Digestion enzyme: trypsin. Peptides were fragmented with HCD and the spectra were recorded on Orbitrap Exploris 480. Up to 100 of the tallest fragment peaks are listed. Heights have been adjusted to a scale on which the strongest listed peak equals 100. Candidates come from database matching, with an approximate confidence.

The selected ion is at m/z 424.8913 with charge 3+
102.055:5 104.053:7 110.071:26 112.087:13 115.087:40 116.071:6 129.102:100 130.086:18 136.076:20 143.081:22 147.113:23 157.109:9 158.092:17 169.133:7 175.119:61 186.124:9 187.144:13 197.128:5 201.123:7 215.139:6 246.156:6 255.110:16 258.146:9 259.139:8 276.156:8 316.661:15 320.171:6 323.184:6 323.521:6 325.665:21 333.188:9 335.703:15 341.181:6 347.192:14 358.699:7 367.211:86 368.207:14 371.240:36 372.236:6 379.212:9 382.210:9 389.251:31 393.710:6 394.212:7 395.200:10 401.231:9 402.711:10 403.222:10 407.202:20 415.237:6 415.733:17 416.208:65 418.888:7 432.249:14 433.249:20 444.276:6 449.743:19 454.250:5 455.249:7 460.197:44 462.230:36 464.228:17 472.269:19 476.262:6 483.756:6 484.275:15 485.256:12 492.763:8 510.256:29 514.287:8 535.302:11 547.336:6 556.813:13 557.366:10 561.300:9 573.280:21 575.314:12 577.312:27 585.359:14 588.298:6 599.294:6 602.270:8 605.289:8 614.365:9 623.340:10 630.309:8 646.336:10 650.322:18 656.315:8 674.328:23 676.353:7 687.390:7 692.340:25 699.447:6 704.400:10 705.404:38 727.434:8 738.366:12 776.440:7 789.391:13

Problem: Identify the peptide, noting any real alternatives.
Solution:
1. RYSKDLYAEK: 0.99

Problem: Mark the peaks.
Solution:
147.113 → y1
276.156 → y2
347.192 → y3
510.256 → y4
623.340 → y5
738.366 → y6
320.171 → b2
407.202 → b3
535.302 → b4
650.322 → b5
325.665 → b5++
382.210 → b6++
129.102 → y1-H2O
130.086 → y1-NH3
258.146 → y2-H2O
316.661 → b5-H2O++
379.212 → a3
418.888 → prec-H2O+++
102.055 → imm. E
112.087 → imm. R-NH3
136.076 → imm. Y
Probable second peptide in the scan: DRLMGTR (2+), giving y1 175.119, y3 333.188, y4 464.228, b5 573.280, y5 577.312, b6 674.328